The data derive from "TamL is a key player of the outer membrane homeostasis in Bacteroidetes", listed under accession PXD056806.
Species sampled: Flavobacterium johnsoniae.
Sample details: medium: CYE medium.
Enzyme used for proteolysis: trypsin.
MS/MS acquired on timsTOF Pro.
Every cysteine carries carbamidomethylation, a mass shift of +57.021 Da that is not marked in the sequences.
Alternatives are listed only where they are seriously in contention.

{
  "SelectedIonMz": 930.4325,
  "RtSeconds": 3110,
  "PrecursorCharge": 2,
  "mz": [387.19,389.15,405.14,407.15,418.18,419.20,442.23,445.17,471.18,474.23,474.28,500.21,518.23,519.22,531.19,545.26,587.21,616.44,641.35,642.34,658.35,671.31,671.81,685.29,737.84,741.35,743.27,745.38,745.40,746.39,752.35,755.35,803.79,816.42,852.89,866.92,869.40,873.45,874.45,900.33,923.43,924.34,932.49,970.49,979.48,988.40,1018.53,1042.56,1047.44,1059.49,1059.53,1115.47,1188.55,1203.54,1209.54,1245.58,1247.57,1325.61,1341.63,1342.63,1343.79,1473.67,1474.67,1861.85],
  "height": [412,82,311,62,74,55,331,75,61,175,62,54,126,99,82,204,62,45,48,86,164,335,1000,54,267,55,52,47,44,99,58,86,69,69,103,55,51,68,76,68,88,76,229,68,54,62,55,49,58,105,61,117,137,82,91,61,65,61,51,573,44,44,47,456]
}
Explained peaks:
b4 387.19
y4 474.23
b5-H2O 500.21
b5 518.23
y5 545.26
y6 658.35
y14(2+) 671.31
y14(2+) 13C 671.81
y7 745.38
y8 816.42
y9 873.45
y9 13C 874.45
y11 1059.49
y14 1341.63
y14 13C 1342.63
Ranking:
1. ASIDMPGQGEGASLASPDR picked at isotope +1 (0.90)
Molecular formula: C75H123N23O30S
Neutral mass: 1858.850 Da (M+1 peak)